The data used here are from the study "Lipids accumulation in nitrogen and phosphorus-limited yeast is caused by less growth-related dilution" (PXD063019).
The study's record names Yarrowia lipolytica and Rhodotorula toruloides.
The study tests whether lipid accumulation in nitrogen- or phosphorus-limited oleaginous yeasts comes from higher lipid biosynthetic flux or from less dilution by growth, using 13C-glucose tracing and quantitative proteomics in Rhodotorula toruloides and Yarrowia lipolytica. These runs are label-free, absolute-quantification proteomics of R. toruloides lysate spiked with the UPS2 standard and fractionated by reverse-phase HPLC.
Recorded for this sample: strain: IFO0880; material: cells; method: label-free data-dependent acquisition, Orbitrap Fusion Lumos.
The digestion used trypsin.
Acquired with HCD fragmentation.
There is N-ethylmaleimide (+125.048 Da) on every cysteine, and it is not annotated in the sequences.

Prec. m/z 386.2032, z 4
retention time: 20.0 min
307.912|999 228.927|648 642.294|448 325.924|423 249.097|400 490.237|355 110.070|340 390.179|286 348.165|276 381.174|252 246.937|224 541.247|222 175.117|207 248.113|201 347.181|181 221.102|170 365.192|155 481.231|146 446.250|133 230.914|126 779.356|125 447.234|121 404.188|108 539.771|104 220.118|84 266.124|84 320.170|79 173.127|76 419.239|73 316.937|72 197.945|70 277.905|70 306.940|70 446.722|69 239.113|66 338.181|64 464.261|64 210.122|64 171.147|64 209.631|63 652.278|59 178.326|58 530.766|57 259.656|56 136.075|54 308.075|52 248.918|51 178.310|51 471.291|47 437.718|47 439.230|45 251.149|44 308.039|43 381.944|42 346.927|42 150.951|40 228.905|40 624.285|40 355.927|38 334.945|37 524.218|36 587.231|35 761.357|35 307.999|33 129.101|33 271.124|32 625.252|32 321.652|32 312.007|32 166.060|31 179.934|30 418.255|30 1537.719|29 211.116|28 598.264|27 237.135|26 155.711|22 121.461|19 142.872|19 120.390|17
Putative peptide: QHVVVSLHTHNDR
Conf.: 0.99
Other possibilities: none
Calculated monoisotopic mass: 1540.7859 Da | Matched intensity: 55% | Precursor neutral mass: 1540.784 Da | Order not fixed by the main ion series: Q1-H2, N11-D12
What each peak is:
110.070  immonium H
175.117  y1
211.116  internal HT-CO
221.102  internal HT-H2O
237.135  internal HV
239.113  internal HT
248.113  b2-H2O
249.097  b2-NH3
251.149  internal LH
266.124  b2
271.124  y4²⁺
320.170  internal SLH-H2O
321.652  y5²⁺
338.181  internal SLH
347.181  b3-H2O
348.165  b3-NH3
365.192  b3
381.174  y6-H2O²⁺
381.944  parent-NH3⁴⁺
390.179  y6²⁺
404.188  y3
437.718  y7-H2O²⁺
439.230  internal SLHT
446.250  b4-H2O
446.722  y7²⁺
447.234  b4-NH3
464.261  b4
481.231  y8-H2O²⁺
490.237  y8²⁺
524.218  y4-NH3
530.766  y9-H2O²⁺
539.771  y9²⁺
541.247  y4
624.285  y5-H2O
642.294  y5
779.356  y6